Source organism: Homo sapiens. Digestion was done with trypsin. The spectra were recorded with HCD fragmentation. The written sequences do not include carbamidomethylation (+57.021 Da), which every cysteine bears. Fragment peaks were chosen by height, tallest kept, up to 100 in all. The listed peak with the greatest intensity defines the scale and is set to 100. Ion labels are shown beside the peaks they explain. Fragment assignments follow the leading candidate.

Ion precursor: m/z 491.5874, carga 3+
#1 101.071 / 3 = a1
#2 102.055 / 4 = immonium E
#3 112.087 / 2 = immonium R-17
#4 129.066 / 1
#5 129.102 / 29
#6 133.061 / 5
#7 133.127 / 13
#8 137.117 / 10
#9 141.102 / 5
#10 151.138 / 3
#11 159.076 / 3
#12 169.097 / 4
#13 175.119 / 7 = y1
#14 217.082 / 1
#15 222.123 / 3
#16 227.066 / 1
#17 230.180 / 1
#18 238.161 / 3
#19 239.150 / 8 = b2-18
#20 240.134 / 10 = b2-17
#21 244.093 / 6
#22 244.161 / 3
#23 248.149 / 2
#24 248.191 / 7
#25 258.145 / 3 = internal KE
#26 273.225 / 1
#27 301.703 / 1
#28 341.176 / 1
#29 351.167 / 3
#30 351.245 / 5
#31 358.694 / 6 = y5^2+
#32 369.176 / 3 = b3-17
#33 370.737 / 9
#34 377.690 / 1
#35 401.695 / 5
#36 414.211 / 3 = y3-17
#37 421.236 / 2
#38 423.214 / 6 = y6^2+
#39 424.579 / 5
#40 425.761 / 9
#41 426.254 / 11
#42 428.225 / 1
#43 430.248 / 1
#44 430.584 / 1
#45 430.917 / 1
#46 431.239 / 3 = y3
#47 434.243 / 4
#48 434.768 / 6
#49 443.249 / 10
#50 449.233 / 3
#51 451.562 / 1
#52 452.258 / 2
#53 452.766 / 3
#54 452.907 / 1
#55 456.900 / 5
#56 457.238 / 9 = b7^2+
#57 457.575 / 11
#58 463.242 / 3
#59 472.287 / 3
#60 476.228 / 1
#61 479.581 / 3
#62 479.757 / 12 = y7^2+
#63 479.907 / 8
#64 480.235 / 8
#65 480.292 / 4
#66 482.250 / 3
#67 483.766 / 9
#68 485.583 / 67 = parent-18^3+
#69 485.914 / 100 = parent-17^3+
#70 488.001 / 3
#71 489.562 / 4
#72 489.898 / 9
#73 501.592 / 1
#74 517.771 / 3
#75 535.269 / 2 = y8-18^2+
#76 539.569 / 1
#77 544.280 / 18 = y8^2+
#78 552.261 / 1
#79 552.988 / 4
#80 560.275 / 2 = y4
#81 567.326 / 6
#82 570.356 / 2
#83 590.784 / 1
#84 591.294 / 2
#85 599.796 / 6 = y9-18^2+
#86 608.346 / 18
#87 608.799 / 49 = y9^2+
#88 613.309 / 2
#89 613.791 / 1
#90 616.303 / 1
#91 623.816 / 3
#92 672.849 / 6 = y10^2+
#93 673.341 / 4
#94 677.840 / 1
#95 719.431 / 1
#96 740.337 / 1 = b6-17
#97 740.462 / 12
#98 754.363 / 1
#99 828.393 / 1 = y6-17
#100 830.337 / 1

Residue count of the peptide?
Residue count: 11.

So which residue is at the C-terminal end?
Arginine (R)

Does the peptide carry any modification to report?
No, none.

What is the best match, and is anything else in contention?
QKEELEREQQR (very strong)

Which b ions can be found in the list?
b7.

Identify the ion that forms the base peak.
m/z 485.914 represents parent-17^3+, namely the whole peptide after loss of ammonia.

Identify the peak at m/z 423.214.
Ion y6^2+ is the peak at m/z 423.214: the last 6 residues (EREQQR), charge 2+.

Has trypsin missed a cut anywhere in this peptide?
Uncut after K2 and R7; total 2.